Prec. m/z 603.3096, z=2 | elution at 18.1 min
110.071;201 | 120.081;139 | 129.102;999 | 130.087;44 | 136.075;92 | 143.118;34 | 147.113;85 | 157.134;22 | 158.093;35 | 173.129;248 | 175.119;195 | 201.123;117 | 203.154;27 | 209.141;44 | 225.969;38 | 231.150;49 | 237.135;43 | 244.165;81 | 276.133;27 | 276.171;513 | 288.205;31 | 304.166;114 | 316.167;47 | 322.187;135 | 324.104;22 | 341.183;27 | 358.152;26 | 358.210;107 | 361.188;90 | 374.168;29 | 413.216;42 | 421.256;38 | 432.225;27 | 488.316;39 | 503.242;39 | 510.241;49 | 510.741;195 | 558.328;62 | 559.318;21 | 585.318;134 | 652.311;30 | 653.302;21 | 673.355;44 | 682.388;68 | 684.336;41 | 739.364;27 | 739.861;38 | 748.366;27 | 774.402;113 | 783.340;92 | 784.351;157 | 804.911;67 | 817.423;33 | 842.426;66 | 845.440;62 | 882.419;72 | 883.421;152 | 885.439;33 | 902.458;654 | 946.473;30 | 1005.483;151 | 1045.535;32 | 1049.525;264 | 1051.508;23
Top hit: (+57.02)-VFGATDTVNPK, highly likely, 85%
Mods: carbamidomethylation on the N-terminus
Chemical formula: C53H84N14O18
Calculated monoisotopic mass: 1204.6088 Da
Precursor error: -3.4 ppm
Matched intensity: 58%
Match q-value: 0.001
Precursor neutral mass: 1204.605 Da
Residues whose order the peaks leave open: T7-V8
Annotated peaks: 129.102 a1+; 902.458 y9+; 276.171 a2+; 1049.525 y10+; 173.129 internal TV-CO; 120.081 immonium F; 201.123 internal TV; 304.166 b2+; 774.402 y7+; 358.210 y3+; 361.188 b3+; 147.113 y1+; 244.165 y2+; 845.440 y8+; 558.328 y5+; 673.355 y6+; 130.087 y1-NH3+; 885.439 y9-NH3+; 432.225 b4+; 276.133 internal FGA; 341.183 y3-NH3+

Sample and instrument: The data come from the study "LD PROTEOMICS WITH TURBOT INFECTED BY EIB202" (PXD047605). The sample material stems from Scophthalmus maximus. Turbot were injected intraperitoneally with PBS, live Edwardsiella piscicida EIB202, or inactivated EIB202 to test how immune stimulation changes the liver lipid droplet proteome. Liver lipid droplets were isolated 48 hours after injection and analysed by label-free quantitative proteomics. Recorded for this sample: material: liver lipid droplets; time: 48 hours post-injection; treatment: PBS injection (control). The digestion used trypsin. Instrument = Q Exactive HF; fragmentation = HCD.